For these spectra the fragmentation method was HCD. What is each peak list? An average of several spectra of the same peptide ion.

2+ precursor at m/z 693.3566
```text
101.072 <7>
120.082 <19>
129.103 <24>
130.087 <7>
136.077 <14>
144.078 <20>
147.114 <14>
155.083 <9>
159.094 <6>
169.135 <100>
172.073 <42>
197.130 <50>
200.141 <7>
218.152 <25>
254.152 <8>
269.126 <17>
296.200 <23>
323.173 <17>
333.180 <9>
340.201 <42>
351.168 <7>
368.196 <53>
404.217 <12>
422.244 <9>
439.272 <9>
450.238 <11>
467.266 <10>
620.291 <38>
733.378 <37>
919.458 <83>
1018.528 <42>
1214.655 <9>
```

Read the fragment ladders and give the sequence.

Precursor m/z 693.3566, charge 2+, neutral mass 1384.699 Da.

y-ion series, C-terminus onward, starting at 19.018 (water plus a proton):
y1 147.114: +128.096 = K
y2 218.152: +71.038 = A
y3 333.180: +115.028 = D
y4 404.217: +71.037 = A
y6 620.291: +216.074 = a gap that fits C + L/I, or D + T, or E + S (order open)
y7 733.378: +113.087 = L/I
y8 919.458: +186.080 = W
y9 1018.528: +99.070 = V
y11 1214.655: +196.127 = a gap that fits P + V (order open)
From the final y ion to the full peptide (MH+): 171.05 = a gap that fits G + N (order open)

For the b series, read from the N-terminus and start from a proton (1.007):
b2 172.073: +171.066 = a gap that fits G + N (order open)
b3 269.126: +97.053 = P
b4 368.196: +99.070 = V
b5 467.266: +99.070 = V

Combined: (171.066 Da)PVVWL(216.074 Da)ADAK. These steps give only the mass of each gap. Read L as L or I.

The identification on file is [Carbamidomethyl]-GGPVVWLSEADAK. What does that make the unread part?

[Carbamidomethyl]-GG accounts for the 171.066 gap (calc. 171.064).
SE accounts for the 216.074 gap (calc. 216.075).
Calculated mass 1384.699 Da; observed 1384.699 Da.

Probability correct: 99%
Annotation:
y1-H2O	129.103
y1-NH3	130.087
a2	144.078
y1	147.114
GP internal	155.083
imm(W)	159.094
PV-CO internal	169.135
b2	172.073
PV internal	197.130
y2-H2O	200.141
y2	218.152
GPV internal	254.152
b3	269.126
PVV internal	296.200
y3	333.180
a4	340.201
b4	368.196
y4	404.217
a5	439.272
b5	467.266
y6	620.291
y7	733.378
y8	919.458
y9	1018.528
y11	1214.655